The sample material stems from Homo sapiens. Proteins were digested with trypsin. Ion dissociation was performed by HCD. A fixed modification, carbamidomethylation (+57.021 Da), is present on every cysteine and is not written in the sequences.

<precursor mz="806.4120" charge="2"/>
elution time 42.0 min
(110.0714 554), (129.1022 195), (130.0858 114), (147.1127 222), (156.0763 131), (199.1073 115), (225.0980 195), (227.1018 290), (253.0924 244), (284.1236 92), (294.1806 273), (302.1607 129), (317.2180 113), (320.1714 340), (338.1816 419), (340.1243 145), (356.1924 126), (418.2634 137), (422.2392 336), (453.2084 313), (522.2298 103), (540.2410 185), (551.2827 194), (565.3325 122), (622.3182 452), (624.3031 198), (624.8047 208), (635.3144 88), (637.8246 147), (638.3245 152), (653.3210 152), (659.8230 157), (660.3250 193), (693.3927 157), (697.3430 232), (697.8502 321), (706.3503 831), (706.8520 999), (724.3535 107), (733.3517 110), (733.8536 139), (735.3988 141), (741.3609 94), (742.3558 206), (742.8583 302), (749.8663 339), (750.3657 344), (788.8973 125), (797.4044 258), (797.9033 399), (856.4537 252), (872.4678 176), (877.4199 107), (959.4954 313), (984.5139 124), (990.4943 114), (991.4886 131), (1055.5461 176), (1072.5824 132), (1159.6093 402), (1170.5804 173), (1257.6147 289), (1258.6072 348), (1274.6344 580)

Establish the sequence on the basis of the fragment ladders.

The precursor ion (m/z 806.4120, charge 2+) has a neutral mass of 1610.809 Da.

The y series goes from the C-terminus, and its starting value is water plus a proton (19.018):
y1 147.1127: +128.0949 = K
y2 294.1806: +147.0679 = F
y(n) 422.2392: +128.0586 = a gap, perhaps Q, or A + G
y(n) 551.2827: +129.0435 = E
y(n) 622.3182: +71.0355 = A
y(n) 735.3988: +113.0806 = L/I
y(n) 872.4678: +137.0690 = H
y(n) 959.4954: +87.0276 = S
y(n) 1072.5824: +113.0870 = L/I
y(n) 1159.6093: +87.0269 = S
y(n) 1274.6344: +115.0251 = possibly D
From the last y ion up to MH+: 337.18 = an open gap

b ladder as read from the N-terminus, with a proton (1.007) as the base:
b(n) 338.1816: +337.1743 = an open gap
b(n) 453.2084: +115.0268 = possibly D
b(n) 540.2410: +87.0326 = S
b(n) 653.3210: +113.0800 = L/I
b(n) 877.4199: +224.0989 = a gap, perhaps H + S
b(n) 990.4943: +113.0744 = L/I

Partial sequence: <gap 337.1743><gap 115.0268>SLSHLAE<gap 128.0586>FK. Leu and Ile weigh the same, so both are written L.

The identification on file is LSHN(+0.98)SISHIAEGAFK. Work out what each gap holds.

337.1743 = LSH (calculated 337.175)
115.0268 = N(+0.98) (calculated 115.027)
128.0586 = GA (calculated 128.059)
Total: 1610.805 Da calculated, 1610.809 Da from the precursor.

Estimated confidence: probable, 90%
Matched peaks: Imm-H (110.0714), y(1)-H2O (129.1022), y(1)-NH3 (130.0858), y(1) (147.1127), internal-SH (225.0980), internal-HN(+0.98) (253.0924), y(2) (294.1806), b(3)-H2O (320.1714), b(3) (338.1816), internal-SHN(+0.98) (340.1243), y(4) (422.2392), b(4) (453.2084), b(5)-H2O (522.2298), b(5) (540.2410), y(5) (551.2827), y(6) (622.3182), b(12)^2 (624.3031), b(12)^2 isotope (624.8047), b(6)-H2O (635.3144), y(12)^2 (637.8246), y(12)^2 isotope (638.3245), b(6) (653.3210), b(13)^2 (659.8230), b(13)^2 isotope (660.3250), y(13)-H2O^2 (697.3430), y(13)-H2O^2 isotope (697.8502), y(13)^2 (706.3503), y(13)^2 isotope (706.8520), b(14)-H2O^2 (724.3535), b(14)^2 (733.3517), b(14)^2 isotope (733.8536), y(7) (735.3988), y(14)^2 (749.8663), y(14)^2 isotope (750.3657), precursor-H2O^2 (797.4044), precursor-H2O^2 isotope (797.9033), y(8) (872.4678), b(8) (877.4199), y(9) (959.4954), b(9) (990.4943), y(10)-NH3 (1055.5461), y(10) (1072.5824), y(11) (1159.6093), y(12)-NH3 (1257.6147), y(12)-NH3 isotope (1258.6072), y(12) (1274.6344)